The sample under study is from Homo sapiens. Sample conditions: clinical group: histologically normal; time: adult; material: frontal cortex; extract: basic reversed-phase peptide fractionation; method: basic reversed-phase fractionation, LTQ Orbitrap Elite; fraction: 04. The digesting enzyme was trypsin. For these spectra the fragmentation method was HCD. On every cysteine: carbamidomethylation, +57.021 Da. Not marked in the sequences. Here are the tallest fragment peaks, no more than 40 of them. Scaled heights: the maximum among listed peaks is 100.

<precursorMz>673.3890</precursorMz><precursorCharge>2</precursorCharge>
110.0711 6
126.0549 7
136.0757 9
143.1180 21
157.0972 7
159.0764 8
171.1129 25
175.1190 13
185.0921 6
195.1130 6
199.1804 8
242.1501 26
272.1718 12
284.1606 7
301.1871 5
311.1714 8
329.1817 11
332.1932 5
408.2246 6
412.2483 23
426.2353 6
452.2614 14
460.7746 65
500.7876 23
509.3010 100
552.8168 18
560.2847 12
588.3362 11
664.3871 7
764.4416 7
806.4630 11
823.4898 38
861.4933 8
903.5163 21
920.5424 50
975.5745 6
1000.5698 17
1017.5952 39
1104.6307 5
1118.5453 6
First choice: GLASPPPGGALRPR
Confidence: high, 99%
Alternatives: none close
Molecular formula: C59H100N20O16 | Cleavages seen: 7 of 13 | From protein: Proline-rich transmembrane protein 3 (PRRT3, Q5FWE3) | Position in protein: 838-851 | Organism: Homo sapiens
Fragment annotation: {"a2": 143.12, "internal-SP-CO": 157.10, "internal-AS": 159.08, "b2": 171.11, "y1": 175.12, "internal-SP": 185.09, "internal-PP": 195.11, "b3": 242.15, "y2": 272.17, "a4": 301.19, "b4-H2O": 311.17, "b4": 329.18, "b5-H2O": 408.22, "y8^2+": 412.25, "b5": 426.24, "y9-NH3^2+": 452.26, "y9^2+": 460.77, "y10-NH3^2+": 500.79, "y10^2+": 509.30, "y11^2+": 552.82, "y12^2+": 588.34, "p-H2O^2+": 664.39, "y8-NH3": 806.46, "y8": 823.49, "y9-NH3": 903.52, "y9": 920.54, "y10-NH3": 1000.57, "y10": 1017.60, "y11": 1104.63}